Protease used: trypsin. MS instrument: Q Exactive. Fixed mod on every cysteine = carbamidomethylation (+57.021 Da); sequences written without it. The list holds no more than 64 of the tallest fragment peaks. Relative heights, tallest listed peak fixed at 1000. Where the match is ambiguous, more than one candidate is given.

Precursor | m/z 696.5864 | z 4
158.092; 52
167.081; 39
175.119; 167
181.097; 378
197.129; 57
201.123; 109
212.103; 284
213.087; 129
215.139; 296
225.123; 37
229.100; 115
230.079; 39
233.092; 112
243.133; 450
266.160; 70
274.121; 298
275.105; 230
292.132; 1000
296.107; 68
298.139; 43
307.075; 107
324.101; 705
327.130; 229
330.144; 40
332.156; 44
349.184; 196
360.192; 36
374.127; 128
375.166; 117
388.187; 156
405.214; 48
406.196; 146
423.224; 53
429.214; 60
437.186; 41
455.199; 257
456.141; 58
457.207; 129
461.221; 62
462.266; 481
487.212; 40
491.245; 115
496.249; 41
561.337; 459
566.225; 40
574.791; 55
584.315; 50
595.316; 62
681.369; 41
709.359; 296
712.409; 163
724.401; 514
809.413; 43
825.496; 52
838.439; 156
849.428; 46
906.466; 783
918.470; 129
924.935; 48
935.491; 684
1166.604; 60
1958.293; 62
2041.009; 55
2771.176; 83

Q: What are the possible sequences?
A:
- HKTDLNPDNLQGGDDLDPNYVLSSR (99%)

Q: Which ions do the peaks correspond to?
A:
935.491,y8+
724.401,y6+
462.266,y4+
561.337,y5+
709.359,b6+
327.130,int(NPD)
349.184,y3+
175.119,y1+
838.439,y7+
918.470,y8-NH3+
375.166,int(PNY)
266.160,b2+
461.221,b8++
595.316,b5+
574.791,b10++
158.092,y1-NH3+
924.935,b17++
332.156,y3-NH3+
681.369,a6+

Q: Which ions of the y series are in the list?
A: y1, y3, y4, y5, y6, y7 and y8.

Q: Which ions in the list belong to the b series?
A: b2, b5, b6, b8, b10 and b17.

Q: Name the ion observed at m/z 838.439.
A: It is y7+ at m/z 838.439: the last 7 residues (NYVLSSR), charge 1+.